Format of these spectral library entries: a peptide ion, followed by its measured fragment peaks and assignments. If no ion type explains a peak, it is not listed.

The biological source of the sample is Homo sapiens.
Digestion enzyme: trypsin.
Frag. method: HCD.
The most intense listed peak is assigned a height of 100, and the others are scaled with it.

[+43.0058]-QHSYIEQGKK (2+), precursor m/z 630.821
```
x=101.07 y=3 [imm Q]
x=110.07 y=40 [imm H]
x=129.10 y=42 [y1-18]
x=130.09 y=11 [y1-17]
x=144.08 y=11 [a1]
x=147.11 y=27 [y1]
x=172.07 y=21 [b1]
x=186.12 y=14 [internal GK]
x=225.10 y=8 [internal HS]
x=292.11 y=9 [b2-17]
x=309.13 y=33 [b2]
x=332.23 y=12 [y3]
x=379.14 y=8 [b3-17]
x=396.16 y=14 [b3]
x=460.29 y=12 [y4]
x=536.28 y=25 [y9-18^2+]
x=541.22 y=11 [b4-18]
x=545.29 y=80 [y9^2+]
x=589.33 y=12 [y5]
x=621.81 y=22 [parent-18^2+]
x=622.31 y=100 [parent-17^2+]
x=655.29 y=3 [b5-17]
x=702.42 y=16 [y6]
x=801.35 y=4 [b6]
x=865.48 y=26 [y7]
x=912.39 y=3 [b7-17]
x=952.51 y=61 [y8]
x=986.43 y=8 [b8]
x=1089.57 y=20 [y9]
```
Certainty: high

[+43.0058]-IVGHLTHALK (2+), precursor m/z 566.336
```
x=84.08 y=31 [imm K-17]
x=86.10 y=76 [imm L/I]
x=110.07 y=32 [imm H]
x=129.10 y=100 [a1]
x=130.09 y=17 [y1-17]
x=147.11 y=33 [y1]
x=157.10 y=48 [b1]
x=167.09 y=5 [internal GH-28]
x=195.09 y=8 [internal GH]
x=209.10 y=5 [internal HA]
x=242.19 y=4 [y2-18]
x=256.16 y=6 [b2]
x=260.20 y=11 [y2]
x=294.15 y=4 [internal VGH]
x=308.17 y=3 [internal GHL]
x=310.15 y=4 [internal THA]
x=322.19 y=3 [internal HAL]
x=331.23 y=6 [y3]
x=401.22 y=12 [b7^2+]
x=410.25 y=12 [y7^2+]
x=423.24 y=4 [internal LTHA]
x=436.74 y=5 [b8^2+]
x=438.76 y=11 [y8^2+]
x=450.25 y=4 [b4]
x=468.29 y=6 [y4]
x=488.29 y=10 [y9^2+]
x=569.34 y=10 [y5]
x=664.38 y=4 [b6]
x=682.43 y=9 [y6]
x=801.44 y=3 [b7]
x=876.50 y=13 [y8]
x=975.56 y=4 [y9]
```
Certainty: high

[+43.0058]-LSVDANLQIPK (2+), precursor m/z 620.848
```
x=86.10 y=90 [imm L/I]
x=129.10 y=81 [a1]
x=130.09 y=3 [y1-17]
x=147.11 y=13 [y1]
x=157.10 y=49 [b1]
x=159.11 y=12 [internal SV-28]
x=187.11 y=9 [internal SV]
x=215.10 y=3 [internal VD]
x=226.12 y=26 [b2-18]
x=226.15 y=11 [y2-18]
x=244.13 y=32 [b2]
x=244.17 y=100 [y2]
x=301.11 y=6 [internal DAN]
x=302.14 y=13 [internal SVD]
x=325.19 y=23 [b3-18]
x=356.19 y=7 [internal NLQ]
x=357.25 y=20 [y3]
x=414.20 y=8 [internal DANL]
x=427.23 y=4 [internal ANLQ]
x=458.22 y=9 [b4]
x=485.31 y=12 [y4]
x=529.26 y=3 [b5]
x=598.39 y=7 [y5]
x=712.43 y=13 [y6]
x=756.39 y=12 [b7]
x=783.48 y=19 [y7]
x=881.47 y=4 [y8-17]
x=898.50 y=56 [y8]
x=997.57 y=18 [y9]
x=1084.60 y=28 [y10]
```
Certainty: high